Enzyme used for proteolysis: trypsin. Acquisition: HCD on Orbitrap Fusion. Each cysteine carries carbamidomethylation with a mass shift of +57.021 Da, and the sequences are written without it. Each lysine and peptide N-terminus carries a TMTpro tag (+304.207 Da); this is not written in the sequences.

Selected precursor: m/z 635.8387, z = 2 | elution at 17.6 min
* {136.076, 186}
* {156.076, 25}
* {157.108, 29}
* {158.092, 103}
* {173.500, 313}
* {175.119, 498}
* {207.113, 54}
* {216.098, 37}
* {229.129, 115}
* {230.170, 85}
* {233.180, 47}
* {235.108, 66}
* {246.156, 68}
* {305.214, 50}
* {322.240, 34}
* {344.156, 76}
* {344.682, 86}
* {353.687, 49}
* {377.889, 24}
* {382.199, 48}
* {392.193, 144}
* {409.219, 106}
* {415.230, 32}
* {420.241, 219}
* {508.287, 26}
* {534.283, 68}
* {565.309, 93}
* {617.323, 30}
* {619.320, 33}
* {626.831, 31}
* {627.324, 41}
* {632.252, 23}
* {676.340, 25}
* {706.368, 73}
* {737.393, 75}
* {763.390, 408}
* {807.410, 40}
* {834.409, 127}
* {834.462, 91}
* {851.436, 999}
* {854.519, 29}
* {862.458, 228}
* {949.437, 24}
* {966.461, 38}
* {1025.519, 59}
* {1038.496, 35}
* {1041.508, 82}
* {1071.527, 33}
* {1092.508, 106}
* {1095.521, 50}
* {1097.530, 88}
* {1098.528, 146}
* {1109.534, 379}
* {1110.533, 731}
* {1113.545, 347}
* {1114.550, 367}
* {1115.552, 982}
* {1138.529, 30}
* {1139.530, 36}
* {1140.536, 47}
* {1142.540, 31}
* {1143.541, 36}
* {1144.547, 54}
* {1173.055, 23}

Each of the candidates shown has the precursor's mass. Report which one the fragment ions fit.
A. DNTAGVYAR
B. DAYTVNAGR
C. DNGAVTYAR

Answer: A
Ion matches (b and y): 13 for A, 3 for B and 9 for C.

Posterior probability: 99%
Fragment matches: 136.076 = Y immonium, 157.108 = y(1)-H2O, 158.092 = y(1)-NH3, 175.119 = y(1), 207.113 = YA-CO internal, 216.098 = NT internal, 229.129 = y(2)-NH3, 235.108 = YA internal, 246.156 = y(2), 305.214 = cleaved tag, 344.156 = NTAG internal, 392.193 = y(3)-NH3, 409.219 = y(3), 420.241 = b(1), 508.287 = y(4), 534.283 = b(2), 565.309 = y(5), 617.323 = b(3)-H2O, 619.320 = y(6)-NH3, 626.831 = p-H2O++, 627.324 = p-NH3++, 706.368 = b(4), 737.393 = y(7), 763.390 = b(5), 834.409 = y(8)-NH3, 834.462 = a(6), 851.436 = y(8), 862.458 = b(6), 1025.519 = b(7)